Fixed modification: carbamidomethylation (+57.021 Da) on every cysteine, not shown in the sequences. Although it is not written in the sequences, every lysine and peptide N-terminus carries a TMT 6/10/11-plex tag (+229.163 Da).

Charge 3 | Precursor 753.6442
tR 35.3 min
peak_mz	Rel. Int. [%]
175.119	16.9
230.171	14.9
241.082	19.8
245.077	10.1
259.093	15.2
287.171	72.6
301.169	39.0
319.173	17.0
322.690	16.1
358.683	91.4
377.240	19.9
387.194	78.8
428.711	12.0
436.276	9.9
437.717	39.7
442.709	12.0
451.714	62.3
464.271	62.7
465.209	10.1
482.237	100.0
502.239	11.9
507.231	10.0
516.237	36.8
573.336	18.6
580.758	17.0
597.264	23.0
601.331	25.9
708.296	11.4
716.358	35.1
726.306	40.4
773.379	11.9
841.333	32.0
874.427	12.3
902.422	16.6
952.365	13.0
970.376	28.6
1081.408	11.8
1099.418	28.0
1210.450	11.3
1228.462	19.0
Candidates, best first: {"FSHDGEEEEEDEDYGSR": "99%"}
Mods: only the fixed ones; Precursor mass error: +0.9 ppm; Bond coverage: 15 of 16; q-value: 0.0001; Stretches of unproven order: G15-S16
Peaks accounted for: 175.119: y1; 230.171: intact tag; 241.082: int(EE-H2O); 245.077: int(ED); 259.093: int(EE); 301.169: b3^2; 319.173: y3; 358.683: b4^2; 377.240: b1; 387.194: b5^2; 436.276: a2; 442.709: b6-H2O^2; 451.714: b6^2; 464.271: b2; 465.209: y4-NH3; 482.237: y4; 507.231: b7-H2O^2; 516.237: b7^2; 573.336: a3; 580.758: b8^2; 597.264: y5; 601.331: b3; 708.296: y6-H2O; 716.358: b4; 726.306: y6; 773.379: b5; 841.333: y7; 874.427: a6; 902.422: b6; 952.365: y8-H2O; 970.376: y8; 1081.408: y9-H2O; 1099.418: y9; 1210.450: y10-H2O; 1228.462: y10

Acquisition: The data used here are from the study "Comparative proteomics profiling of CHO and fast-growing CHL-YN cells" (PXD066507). Organism(s): Cricetulus griseus. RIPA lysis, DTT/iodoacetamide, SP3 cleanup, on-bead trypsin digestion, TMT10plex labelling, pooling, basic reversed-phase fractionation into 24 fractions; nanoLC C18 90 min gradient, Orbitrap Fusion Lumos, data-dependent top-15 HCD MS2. Sample details: tmt channels: CHO-K1-IgG cells, CHL-YN-IgG cells, lung tissue (triplicates); fraction: 24. Proteolysis: trypsin. Fragment spectra were generated by HCD and measured on Orbitrap Fusion Lumos.